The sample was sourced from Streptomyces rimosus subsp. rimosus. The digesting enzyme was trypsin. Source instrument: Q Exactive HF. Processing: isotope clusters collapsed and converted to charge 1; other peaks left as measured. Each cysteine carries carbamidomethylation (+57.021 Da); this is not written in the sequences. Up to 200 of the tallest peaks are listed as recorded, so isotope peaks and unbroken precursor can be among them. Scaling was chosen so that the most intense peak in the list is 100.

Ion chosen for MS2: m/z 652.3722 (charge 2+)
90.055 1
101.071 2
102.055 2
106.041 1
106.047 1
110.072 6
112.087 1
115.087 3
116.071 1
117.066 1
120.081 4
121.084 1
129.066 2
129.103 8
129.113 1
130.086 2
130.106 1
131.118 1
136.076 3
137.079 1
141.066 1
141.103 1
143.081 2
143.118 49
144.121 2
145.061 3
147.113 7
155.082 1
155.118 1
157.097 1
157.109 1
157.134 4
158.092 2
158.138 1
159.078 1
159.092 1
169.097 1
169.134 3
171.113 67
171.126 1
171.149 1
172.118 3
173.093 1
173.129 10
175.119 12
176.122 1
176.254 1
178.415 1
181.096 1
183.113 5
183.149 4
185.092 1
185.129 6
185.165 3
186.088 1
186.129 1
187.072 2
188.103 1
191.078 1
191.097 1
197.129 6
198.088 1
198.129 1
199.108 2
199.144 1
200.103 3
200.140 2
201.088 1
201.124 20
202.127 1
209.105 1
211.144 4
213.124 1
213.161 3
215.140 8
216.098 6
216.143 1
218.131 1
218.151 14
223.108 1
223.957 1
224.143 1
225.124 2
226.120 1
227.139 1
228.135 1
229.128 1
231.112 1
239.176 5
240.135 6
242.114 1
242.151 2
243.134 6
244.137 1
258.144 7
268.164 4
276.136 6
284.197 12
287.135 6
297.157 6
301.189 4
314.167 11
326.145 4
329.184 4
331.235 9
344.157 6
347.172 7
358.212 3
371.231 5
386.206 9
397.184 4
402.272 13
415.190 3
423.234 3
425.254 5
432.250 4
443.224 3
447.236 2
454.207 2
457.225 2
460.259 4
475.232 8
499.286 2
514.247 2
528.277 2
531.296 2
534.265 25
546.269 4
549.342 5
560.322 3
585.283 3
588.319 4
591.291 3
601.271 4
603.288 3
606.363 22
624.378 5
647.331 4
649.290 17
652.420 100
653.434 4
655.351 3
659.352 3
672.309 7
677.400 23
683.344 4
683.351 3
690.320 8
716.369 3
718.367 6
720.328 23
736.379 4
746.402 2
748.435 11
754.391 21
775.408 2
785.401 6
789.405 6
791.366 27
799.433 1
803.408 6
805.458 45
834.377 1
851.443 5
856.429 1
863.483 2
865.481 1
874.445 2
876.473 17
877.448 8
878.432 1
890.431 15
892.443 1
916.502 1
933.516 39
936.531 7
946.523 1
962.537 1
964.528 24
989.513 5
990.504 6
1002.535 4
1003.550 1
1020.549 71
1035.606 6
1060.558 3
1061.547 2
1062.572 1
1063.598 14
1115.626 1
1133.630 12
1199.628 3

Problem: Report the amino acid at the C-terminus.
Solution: K = lysine.

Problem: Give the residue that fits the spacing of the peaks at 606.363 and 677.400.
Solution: The two peaks differ by 71.037; this matches alanine (A), residue mass 71.037.

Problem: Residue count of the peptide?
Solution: Length: 15 residues.

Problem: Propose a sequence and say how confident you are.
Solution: AVISGAGAAGFAIAK - secure

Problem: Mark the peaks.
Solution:
* 147.11 = y1 +K
* 218.15 = y2 +A
* 331.24 = y3 +I
* 402.27 = y4 +A
* 549.34 = y5 +F
* 606.36 = y6 +G
* 677.40 = y7 +A
* 748.44 = y8 +A
* 805.46 = y9 +G
* 933.52 = y11 +GA
* 1020.55 = y12 +S
* 1133.63 = y13 +I
* 171.11 = b2 +AV
* 284.20 = b3 +I
* 371.23 = b4 +S
* 499.29 = b6 +GA
* 129.10 = y1-H2O
* 130.09 = y1-NH3
* 200.14 = y2-H2O
* 201.12 = y2-NH3
* 1002.54 = y12-H2O
* 1115.63 = y13-H2O
* 143.12 = a2
* 101.07 = int(GA-CO)
* 115.09 = int(AA-CO)
* 117.07 = int(SG-CO)
* 129.07 = int(GA)
* 143.08 = int(AA)
* 145.06 = int(SG)
* 157.13 = int(AI-CO)
* 185.13 = int(AI)
* 185.17 = int(VI-CO)
* 186.09 = int(GAG)
* 198.09 = int(SGA-H2O)
* 200.10 = int(AGA)
* 213.16 = int(VI)
* 216.10 = int(SGA)
* 240.14 = int(ISG-H2O)
* 258.14 = int(ISG)
* 276.14 = int(AGF)
* 329.18 = int(ISGA)
* 347.17 = int(AAGF)
* 120.08 = imm(F)
* 121.08 = imm(F) isotope
* 130.11 = y1-H2O isotope
* 144.12 = a2 isotope
* 158.14 = int(AI-CO) isotope
* 172.12 = b2 isotope
* 202.13 = y2-NH3 isotope

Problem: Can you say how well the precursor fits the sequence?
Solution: The calculated m/z equals 652.3721; accordingly, the error equals +0.2 ppm.

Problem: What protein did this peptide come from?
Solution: NAD-dependent malic enzyme (SRIMR7_13035, A0ABY3YYS3), residues 219 to 233.